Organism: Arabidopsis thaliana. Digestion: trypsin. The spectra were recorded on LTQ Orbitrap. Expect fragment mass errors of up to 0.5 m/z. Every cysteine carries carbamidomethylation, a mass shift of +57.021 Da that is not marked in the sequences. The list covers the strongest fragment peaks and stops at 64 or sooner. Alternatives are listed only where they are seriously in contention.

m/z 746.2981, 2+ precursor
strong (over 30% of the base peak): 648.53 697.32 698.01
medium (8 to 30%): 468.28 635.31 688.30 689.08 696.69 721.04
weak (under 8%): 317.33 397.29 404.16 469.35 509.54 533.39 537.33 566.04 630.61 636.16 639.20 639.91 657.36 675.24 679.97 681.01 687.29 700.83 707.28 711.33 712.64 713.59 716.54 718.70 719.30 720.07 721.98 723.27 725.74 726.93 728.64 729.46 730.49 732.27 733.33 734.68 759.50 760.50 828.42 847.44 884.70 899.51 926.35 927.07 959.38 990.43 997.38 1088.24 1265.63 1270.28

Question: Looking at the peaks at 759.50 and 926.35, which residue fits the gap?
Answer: A residue mass of 167.00, that of serine (S) with phosphorylation, matches the observed gap of 166.85.

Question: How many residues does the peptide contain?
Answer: 13 amino acid residues.

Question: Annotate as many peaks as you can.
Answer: y(4) (404.16), y(7) +PEE (759.50), y(8) +S[Phospho] (926.35), y(11)(2+) +NS[Phospho]A (639.91), b(6) (733.33), b(9) +PEE (1088.24), y(8)-H3PO4 (828.42), b(4)-H3PO4 (397.29), b(5)-H3PO4 (468.28), b(6)-H3PO4 (635.31), b(7)-H3PO4 (732.27), b(9)-H3PO4 (990.43), parent-H3PO4(2+) (697.32), b(5)-H3PO4 M+1 (469.35), b(6)-H3PO4 M+1 (636.16), y(7) M+1 (760.50)

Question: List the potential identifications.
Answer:
- GRNS[Phospho]AS[Phospho]PEESLGK [0.99]

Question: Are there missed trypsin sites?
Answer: 1 missed: after R2.

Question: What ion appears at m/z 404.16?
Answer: The ion y(4) gives the peak at m/z 404.16; it corresponds to the last 4 residues (SLGK), charge 1+.

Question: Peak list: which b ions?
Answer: b6 and b9.

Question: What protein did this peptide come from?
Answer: ASI1-immunoprecipitated protein 3 (AIPP3, Q8RXT5), residues 25 to 37; it is shared, with other genes numbering 4.